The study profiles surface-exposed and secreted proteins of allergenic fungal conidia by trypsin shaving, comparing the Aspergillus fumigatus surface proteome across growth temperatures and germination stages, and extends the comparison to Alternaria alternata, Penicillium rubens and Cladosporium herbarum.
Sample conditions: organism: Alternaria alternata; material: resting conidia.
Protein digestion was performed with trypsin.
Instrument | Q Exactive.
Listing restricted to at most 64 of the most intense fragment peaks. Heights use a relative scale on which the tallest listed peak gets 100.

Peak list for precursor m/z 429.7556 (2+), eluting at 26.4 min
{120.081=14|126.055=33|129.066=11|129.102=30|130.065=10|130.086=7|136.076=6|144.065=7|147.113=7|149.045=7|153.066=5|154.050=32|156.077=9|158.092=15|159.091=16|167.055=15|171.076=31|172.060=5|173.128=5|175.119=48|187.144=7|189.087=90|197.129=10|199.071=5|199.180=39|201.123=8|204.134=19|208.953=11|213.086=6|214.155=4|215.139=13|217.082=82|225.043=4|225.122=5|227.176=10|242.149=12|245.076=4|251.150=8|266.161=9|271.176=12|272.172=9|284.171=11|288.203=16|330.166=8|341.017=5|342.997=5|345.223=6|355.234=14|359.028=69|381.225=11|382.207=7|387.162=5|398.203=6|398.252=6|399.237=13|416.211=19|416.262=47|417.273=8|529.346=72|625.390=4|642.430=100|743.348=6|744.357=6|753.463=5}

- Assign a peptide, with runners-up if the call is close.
  SELIQLR [confident, 99%]

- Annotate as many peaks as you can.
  [(158.092, "y(1)-NH3"), (175.119, "y(1)"), (189.087, "a(2)"), (199.071, "b(2)-H2O"), (199.180, "int(LI-CO)"), (214.155, "int(IQ-CO)"), (217.082, "b(2)"), (227.176, "int(LI)"), (242.149, "int(IQ)"), (271.176, "y(2)-NH3"), (288.203, "y(2)"), (330.166, "b(3)"), (355.234, "int(LIQ)"), (398.252, "y(3)-H2O"), (399.237, "y(3)-NH3"), (416.262, "y(3)"), (529.346, "y(4)"), (642.430, "y(5)"), (753.463, "y(6)-H2O")]

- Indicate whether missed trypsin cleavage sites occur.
  No missed cleavages.

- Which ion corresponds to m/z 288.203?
  m/z 288.203, ion y(2), the last 2 residues (LR), charge 1+.